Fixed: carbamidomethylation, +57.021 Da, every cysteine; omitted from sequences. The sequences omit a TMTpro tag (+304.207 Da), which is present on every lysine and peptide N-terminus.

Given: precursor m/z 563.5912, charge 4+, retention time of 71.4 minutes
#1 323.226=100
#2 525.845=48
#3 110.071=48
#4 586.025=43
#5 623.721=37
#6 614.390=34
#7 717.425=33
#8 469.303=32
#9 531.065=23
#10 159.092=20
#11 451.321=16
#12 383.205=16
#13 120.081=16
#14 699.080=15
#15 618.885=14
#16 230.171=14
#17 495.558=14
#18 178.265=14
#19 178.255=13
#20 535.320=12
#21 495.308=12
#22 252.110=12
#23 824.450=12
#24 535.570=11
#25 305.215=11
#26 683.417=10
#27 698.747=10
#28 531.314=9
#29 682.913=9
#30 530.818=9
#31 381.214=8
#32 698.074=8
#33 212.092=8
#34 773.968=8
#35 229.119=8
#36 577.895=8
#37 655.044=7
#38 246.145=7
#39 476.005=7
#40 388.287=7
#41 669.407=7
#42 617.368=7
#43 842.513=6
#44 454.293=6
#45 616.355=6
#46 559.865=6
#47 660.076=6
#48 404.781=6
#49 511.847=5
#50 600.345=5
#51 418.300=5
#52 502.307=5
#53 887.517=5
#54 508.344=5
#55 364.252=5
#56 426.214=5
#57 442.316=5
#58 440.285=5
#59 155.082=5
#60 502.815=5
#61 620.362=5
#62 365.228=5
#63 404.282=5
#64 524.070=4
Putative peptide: LSDFGLCTGLKK
How sure: 0.90
Mods: only the fixed ones
Error: +5.7 ppm
Matched intensity: 9%
Bonds covered: 6 of 11
Residues whose order the peaks leave open: S2-D3, F4-G5, L6-C7, T8-L10
Fragment matches: immonium F (120.081), intact tag (305.215), b1 (418.300), y2++ (442.316), y1 (451.321), y5++ (577.895), b3 (620.362), b5 (824.450)

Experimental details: The sample was sourced from Mus musculus. The sample: material: heart. The sample was digested using trypsin. Spectra were acquired by HCD fragmentation; the instrument was Orbitrap Fusion Lumos.